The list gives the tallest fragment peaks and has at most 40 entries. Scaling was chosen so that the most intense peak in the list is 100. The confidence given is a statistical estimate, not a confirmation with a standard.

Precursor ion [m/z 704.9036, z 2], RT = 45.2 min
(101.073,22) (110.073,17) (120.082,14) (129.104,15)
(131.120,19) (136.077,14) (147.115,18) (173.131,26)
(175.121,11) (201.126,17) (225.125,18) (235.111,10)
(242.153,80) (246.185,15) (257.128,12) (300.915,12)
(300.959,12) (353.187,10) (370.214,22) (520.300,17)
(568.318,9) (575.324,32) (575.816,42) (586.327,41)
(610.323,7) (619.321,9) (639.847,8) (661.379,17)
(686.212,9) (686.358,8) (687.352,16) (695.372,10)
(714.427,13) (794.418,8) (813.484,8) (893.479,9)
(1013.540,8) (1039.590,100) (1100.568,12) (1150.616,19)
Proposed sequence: LQQPEVKPNEVK (prob. 0.99)
Calculated monoisotopic mass: 1407.7722 Da
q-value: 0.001
Source protein: Zinc-dependent alcohol dehydrogenase family protein (KII88_01880, A0AB35FY11)
Protein's organism: Leuconostoc gelidum
Cleavage: one end was not made by the enzyme
Peak annotations: y1 147.115, y2 246.185, y5 586.327, y6 714.427, y9 1039.590, y9++ 520.300, b2 242.153, b3 370.214, y1-H2O 129.104, y5-H2O 568.318, y10-NH3 1150.616, y10-H2O++ 575.324, y10-NH3++ 575.816, y11-NH3++ 639.847, b2-NH3 225.125, b3-NH3 353.187, internal QQ 257.128, imm(Q) 101.073

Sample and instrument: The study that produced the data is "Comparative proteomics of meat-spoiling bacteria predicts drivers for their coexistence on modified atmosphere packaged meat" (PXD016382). The sample: material: bacterial cells; medium: meat simulation medium; time: exponential growth phase. Enzyme: trypsin. Spectra from Q Exactive HF-X, fragmentation method HCD.